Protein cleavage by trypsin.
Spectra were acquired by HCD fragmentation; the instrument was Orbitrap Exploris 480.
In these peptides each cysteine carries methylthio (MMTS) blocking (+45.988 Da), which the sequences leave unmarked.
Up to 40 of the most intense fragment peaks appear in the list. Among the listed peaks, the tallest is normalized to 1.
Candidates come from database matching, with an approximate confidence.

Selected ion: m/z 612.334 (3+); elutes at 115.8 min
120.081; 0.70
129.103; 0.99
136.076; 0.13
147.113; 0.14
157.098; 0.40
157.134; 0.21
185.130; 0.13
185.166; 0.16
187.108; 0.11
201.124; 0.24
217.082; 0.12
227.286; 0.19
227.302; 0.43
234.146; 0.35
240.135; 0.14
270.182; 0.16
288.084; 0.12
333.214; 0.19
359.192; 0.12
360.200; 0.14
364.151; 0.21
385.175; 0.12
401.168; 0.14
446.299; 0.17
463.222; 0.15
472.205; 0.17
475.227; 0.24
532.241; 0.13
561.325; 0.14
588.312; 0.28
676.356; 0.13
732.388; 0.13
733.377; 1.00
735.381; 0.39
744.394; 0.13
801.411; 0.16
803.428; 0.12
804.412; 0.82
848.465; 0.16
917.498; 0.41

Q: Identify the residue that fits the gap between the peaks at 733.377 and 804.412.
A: The gap is 71.035, which matches alanine (A), residue mass 71.037.

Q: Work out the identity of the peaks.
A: y1 +K (147.113), y2 +S (234.146), y3 +V (333.214), y4 +L (446.299), y5 +N[Deamidated] (561.325), y6 +D (676.356), y7 +G (733.377), y8 +A (804.412), y9 +L (917.498), b2 +GV (157.098), b3 +L (270.182), b8-H2O (801.411), a2 (129.103), internal LA-CO (157.134), internal LA (185.130), internal SV (187.108), internal LS (201.124), internal SE (217.082), internal GDN[Deamidated] (288.084), internal SEF (364.151), internal GDN[Deamidated]L (401.168), internal VSEF (463.222), immonium F (120.081)

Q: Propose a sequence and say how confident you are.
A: GVLSVSEFVLAGDN[Deamidated]LVSK (prob. 0.99)

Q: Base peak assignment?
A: Peak m/z 733.377 -> y7: the last 7 residues (GDNLVSK), charge 1+.

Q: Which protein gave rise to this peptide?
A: Autophagy-related protein 3 (ATG3, Q0WWQ1), residues 31 to 48; the same sequence is also encoded elsewhere (other genes: 1).

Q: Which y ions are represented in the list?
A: y1, y2, y3, y4, y5, y6, y7, y8 and y9.